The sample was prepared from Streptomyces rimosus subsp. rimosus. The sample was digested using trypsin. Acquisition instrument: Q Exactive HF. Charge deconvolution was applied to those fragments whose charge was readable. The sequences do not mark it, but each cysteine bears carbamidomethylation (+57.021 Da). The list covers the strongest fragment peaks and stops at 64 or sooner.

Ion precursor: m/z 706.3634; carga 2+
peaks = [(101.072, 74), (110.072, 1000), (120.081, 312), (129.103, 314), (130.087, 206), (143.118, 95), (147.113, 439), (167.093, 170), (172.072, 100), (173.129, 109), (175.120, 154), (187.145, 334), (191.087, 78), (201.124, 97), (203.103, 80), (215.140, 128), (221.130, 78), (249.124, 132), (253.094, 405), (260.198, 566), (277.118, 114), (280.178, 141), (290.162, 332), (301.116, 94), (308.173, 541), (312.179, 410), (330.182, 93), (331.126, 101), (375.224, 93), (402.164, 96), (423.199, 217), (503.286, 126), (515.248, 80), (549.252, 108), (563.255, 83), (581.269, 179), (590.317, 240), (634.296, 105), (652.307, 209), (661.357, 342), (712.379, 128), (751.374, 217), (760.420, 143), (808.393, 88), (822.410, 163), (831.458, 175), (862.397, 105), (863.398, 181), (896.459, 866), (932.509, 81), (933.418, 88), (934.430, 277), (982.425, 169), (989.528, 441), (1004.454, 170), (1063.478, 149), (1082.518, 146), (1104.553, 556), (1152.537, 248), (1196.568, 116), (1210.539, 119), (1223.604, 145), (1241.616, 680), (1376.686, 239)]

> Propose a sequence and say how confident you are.
GLHDGTAVASGADLK (prob. 99%)

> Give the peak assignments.
110.07 imm(H) | 129.10 y1-H2O | 130.09 y1-NH3 | 143.12 a2 | 147.11 y1 | 253.09 internal HD | 260.20 y2 | 280.18 a3 | 290.16 b3-H2O | 308.17 b3 | 331.13 internal SGAD | 375.22 y3 | 423.20 b4 | 503.29 y5 | 563.26 b6-H2O | 581.27 b6 | 590.32 y6 | 634.30 b7-H2O | 652.31 b7 | 661.36 y7 | 751.37 b8 | 760.42 y8 | 822.41 b9 | 831.46 y9 | 932.51 y10 | 989.53 y11 | 1104.55 y12 | 1152.54 b13 | 1223.60 y13-H2O | 1241.62 y13

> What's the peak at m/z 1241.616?
The ion y13 gives the peak at m/z 1241.616; it corresponds to the last 13 residues (HDGTAVASGADLK), charge 1+.

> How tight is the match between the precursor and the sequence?
Calculation gives m/z 706.3624, hence an error of +1.4 ppm.